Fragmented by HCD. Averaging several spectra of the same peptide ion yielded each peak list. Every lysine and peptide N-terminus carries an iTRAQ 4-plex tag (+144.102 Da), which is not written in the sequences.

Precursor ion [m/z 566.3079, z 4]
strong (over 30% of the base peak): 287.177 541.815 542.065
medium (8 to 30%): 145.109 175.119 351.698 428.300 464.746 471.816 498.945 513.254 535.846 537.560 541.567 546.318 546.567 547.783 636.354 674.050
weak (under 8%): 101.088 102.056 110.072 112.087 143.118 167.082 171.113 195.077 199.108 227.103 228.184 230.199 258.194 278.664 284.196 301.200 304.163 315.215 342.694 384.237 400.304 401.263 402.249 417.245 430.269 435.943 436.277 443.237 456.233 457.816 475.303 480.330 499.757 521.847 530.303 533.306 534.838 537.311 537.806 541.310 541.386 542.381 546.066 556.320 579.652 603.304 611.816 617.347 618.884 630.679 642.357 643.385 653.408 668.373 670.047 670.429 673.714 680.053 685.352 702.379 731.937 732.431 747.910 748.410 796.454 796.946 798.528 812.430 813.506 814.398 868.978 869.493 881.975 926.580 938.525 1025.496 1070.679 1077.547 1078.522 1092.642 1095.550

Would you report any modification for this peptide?
Yes. Reportable: phosphorylation on S9.

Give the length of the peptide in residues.
It contains 16 residues.

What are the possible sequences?
LGIIEKQPS[+79.9663]PEELRER
Chance of being right: 99%

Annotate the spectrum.
y1 175.119
y2 304.163
y4²⁺ 287.177
y5²⁺ 351.698
y7²⁺ 464.746
b1 258.194
b2 315.215
b3 428.300
b4 541.386
b5 670.429
b6²⁺ 471.816
b7 1070.679
b7²⁺ 535.846
y3-NH3 443.237
y4-NH3 556.320
y4-NH3²⁺ 278.664
y5-H2O²⁺ 342.694
y7-NH3²⁺ 456.233
y9-H3PO4²⁺ 547.783
y10-H3PO4²⁺ 611.816
y11-H3PO4²⁺ 747.910
y12-H3PO4²⁺ 812.430
y13-H3PO4²⁺ 868.978
b9-H3PO4²⁺ 618.884
b11-H3PO4²⁺ 731.937
b12-H3PO4²⁺ 796.454
a1 230.199
a3 400.304
precursor-H3PO4⁴⁺ 541.815
internal GI-CO 143.118
internal GI 171.113
internal PE-CO 199.108
internal PE 227.103
internal GII 284.196
internal EK-H2O 384.237
internal KQ 401.263
internal EK 402.249
internal EKQ 530.303
internal IEKQ 643.385
imm. E 102.056
imm. R-NH3 112.087
tag ion 145.109
precursor-H3PO4⁴⁺ isotope 542.065
b11-H3PO4²⁺ isotope 732.431
y11-H3PO4²⁺ isotope 748.410
b12-H3PO4²⁺ isotope 796.946
y13-H3PO4²⁺ isotope 869.493

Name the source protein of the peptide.
Protein PRRC2C (Prrc2c, Q3TLH4), residues 493 to 508.

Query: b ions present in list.
b1, b2, b3, b4, b5, b6 and b7.

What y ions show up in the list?
y1, y2, y4, y5 and y7.

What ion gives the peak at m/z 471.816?
The identity of the m/z 471.816 peak is b6²⁺: the first 6 residues (LGIIEK), charge 2+.